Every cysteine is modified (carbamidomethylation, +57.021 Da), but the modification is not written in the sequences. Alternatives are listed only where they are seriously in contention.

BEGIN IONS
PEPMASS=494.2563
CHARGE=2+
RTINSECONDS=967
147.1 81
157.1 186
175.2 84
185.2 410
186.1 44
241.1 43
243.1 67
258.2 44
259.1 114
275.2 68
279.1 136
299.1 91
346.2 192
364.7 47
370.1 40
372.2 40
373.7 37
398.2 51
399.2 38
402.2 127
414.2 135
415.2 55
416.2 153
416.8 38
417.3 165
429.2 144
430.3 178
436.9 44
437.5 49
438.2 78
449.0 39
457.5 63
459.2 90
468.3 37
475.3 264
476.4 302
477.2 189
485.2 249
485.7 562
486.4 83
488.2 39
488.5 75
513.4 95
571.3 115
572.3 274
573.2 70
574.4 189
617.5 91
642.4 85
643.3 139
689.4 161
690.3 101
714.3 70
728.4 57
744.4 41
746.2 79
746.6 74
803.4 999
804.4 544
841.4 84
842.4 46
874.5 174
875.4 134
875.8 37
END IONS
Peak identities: 803.4 is y7; 485.7 is p-H2O++; 804.4 is y7 isotope; 185.2 is b2; 475.3 is y4; 346.2 is y3; 574.4 is y5; 157.1 is a2; 874.5 is y8; 689.4 is y6; 414.2 is b4; 402.2 is y7++; 513.4 is b5; 299.1 is b3; 642.4 is b6; 841.4 is b8; 147.1 is y1; 275.2 is y2; 842.4 is b8 isotope; 258.2 is y2-NH3
Best hit: IANDVEAQK, probability 99%
Chemical formula: C41H70N12O16; Calculated mass: 986.5033 Da; Mass error: -5.3 ppm; Intensity explained: 53%; Backbone bonds with an ion: 8 of 8; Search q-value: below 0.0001; Species: Prymnesium parvum; Neutral mass: 986.498 Da; Order taken from the database: none

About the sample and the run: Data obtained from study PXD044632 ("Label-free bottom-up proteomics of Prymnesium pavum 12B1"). The sample is from Prymnesium parvum. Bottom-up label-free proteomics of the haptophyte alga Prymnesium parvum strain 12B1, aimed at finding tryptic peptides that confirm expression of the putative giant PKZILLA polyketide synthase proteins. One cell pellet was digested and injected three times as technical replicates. Experimental condition: strain: 12B1; material: lyophilized cell pellet; extract: tryptic peptides (urea/SDS lysate). The digest was prepared with trypsin. Instrument: Orbitrap Fusion; fragmentation: CID. Fragment m/z values are accurate only to about 0.5.